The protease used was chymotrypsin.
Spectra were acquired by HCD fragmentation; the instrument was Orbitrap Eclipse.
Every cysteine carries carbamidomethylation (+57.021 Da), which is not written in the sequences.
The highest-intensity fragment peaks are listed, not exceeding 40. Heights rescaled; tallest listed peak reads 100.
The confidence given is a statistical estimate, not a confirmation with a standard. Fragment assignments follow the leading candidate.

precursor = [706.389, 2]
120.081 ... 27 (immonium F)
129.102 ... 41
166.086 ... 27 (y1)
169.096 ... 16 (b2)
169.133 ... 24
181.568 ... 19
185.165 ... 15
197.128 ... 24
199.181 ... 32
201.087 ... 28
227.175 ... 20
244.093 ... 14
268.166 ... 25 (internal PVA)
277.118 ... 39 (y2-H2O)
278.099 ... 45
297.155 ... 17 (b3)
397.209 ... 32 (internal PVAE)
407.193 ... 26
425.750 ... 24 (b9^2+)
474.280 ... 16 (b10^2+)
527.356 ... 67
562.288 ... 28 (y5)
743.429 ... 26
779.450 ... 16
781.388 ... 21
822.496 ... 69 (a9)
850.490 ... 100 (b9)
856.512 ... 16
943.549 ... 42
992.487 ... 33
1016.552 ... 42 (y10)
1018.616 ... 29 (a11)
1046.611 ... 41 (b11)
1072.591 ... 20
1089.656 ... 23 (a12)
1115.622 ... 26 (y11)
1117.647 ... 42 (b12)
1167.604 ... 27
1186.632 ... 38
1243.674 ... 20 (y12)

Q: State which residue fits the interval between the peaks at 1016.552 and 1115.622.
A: The peaks are 99.070 apart, matching valine (V) with residue mass 99.068.

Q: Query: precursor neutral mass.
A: Result 1410.763 Da; calc: (m/z − 1.00728) × 2.

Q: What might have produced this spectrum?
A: APQVAARGVPVAEF
ID confidence: 0.99